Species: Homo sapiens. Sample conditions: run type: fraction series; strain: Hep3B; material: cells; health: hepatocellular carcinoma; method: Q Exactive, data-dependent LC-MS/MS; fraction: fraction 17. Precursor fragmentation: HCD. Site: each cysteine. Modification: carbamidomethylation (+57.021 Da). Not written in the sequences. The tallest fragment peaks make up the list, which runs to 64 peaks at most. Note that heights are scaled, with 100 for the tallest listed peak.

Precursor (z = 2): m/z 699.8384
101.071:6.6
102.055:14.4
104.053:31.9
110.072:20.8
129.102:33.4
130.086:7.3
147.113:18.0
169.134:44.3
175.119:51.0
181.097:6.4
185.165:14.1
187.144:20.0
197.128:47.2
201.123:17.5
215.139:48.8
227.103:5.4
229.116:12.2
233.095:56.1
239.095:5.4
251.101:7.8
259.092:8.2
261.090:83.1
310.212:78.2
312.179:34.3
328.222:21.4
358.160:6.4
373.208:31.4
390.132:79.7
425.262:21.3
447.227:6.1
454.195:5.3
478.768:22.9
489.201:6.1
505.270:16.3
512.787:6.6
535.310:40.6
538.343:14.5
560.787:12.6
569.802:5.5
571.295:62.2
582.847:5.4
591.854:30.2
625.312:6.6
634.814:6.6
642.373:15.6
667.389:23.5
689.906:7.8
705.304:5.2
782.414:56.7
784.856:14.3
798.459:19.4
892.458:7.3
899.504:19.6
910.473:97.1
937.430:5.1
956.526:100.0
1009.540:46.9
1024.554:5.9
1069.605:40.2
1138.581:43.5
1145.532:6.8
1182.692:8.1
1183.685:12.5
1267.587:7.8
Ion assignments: 101.071 -> imm. Q, 102.055 -> imm. E, 104.053 -> imm. M, 110.072 -> imm. H, 175.119 -> y1+, 201.123 -> internal-EV-CO, 229.116 -> internal-EV, 233.095 -> a2+, 259.092 -> internal-EE, 261.090 -> b2+, 312.179 -> y2+, 358.160 -> internal-EEV, 390.132 -> b3+, 425.262 -> y3+, 447.227 -> y7-NH3++, 489.201 -> b4+, 505.270 -> y8++, 538.343 -> y4+, 560.787 -> y9-H2O++, 625.312 -> y10-H2O++, 667.389 -> y5+, 782.414 -> y6+, 892.458 -> y7-H2O+, 910.473 -> y7+, 1009.540 -> y8+, 1138.581 -> y9+
Possible sequences:
1) MEEVQDELIHR (99%)
Modifications: none
Monoisotopic mass: 1397.6609 Da
Species: Homo sapiens
Observed mass: 1397.662 Da
Residues the ladder does not order: M1-E2